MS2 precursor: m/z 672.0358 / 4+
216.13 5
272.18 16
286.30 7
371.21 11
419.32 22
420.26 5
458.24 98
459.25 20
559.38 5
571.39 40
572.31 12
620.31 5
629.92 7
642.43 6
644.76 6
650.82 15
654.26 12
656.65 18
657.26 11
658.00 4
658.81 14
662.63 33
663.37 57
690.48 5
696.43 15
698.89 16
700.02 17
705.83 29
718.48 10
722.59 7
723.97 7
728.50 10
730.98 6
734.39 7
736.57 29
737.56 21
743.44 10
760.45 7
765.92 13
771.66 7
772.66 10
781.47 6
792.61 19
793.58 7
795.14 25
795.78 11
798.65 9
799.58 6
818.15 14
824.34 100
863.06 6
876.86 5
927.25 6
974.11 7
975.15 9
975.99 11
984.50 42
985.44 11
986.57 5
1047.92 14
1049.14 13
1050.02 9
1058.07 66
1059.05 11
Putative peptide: TNSGDQDDKYDSTSDDSNFLSVPR, carrying a sodium ion in place of a proton (+21.982 Da) at an undetermined site
Posterior probability: 90%
From protein: Isthmin-1 (Ism1, A2ATD1)
Location: 161-184
Taxon: Mus musculus
Observed mass: 2684.114 Da
Assignments:
216.13 5 b2
272.18 16 y2
286.30 7 unknown
371.21 11 y3
419.32 22 unknown
420.26 5 unknown
458.24 98 y4
459.25 20 y4 isotope
559.38 5 unknown
571.39 40 y5
572.31 12 y5 isotope
620.31 5 b11++
629.92 7 y11++
642.43 6 unknown
644.76 6 unknown
650.82 15 unknown
654.26 12 unknown
656.65 18 unknown
657.26 11 unknown
658.00 4 unknown
658.81 14 unknown
662.63 33 unknown
663.37 57 unknown
690.48 5 unknown
696.43 15 unknown
698.89 16 unknown
700.02 17 unknown
705.83 29 unknown
718.48 10 y6
722.59 7 unknown
723.97 7 y13++
728.50 10 unknown
730.98 6 unknown
734.39 7 unknown
736.57 29 unknown
737.56 21 unknown
743.44 10 unknown
760.45 7 unknown
765.92 13 unknown
771.66 7 unknown
772.66 10 unknown
781.47 6 y14++
792.61 19 unknown
793.58 7 unknown
795.14 25 y21+++
795.78 11 unknown
798.65 9 unknown
799.58 6 unknown
818.15 14 unknown
824.34 100 y22+++
863.06 6 y15++
876.86 5 unknown
927.25 6 unknown
974.11 7 unknown
975.15 9 unknown
975.99 11 unknown
984.50 42 y17++ or b18++
985.44 11 unknown
986.57 5 unknown
1047.92 14 unknown
1049.14 13 unknown
1050.02 9 unknown
1058.07 66 b19++
1059.05 11 unknown

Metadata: Source organism: Mus musculus. Recorded for this sample: material: purified recombinant protein (ISM1-His); genotype: recombinant His-tagged Ism1; method: LC-MS, 6220 time-of-flight. Enzyme: trypsin. Fragmentation method: CID. The fragment scans are low resolution (about ±0.5 m/z).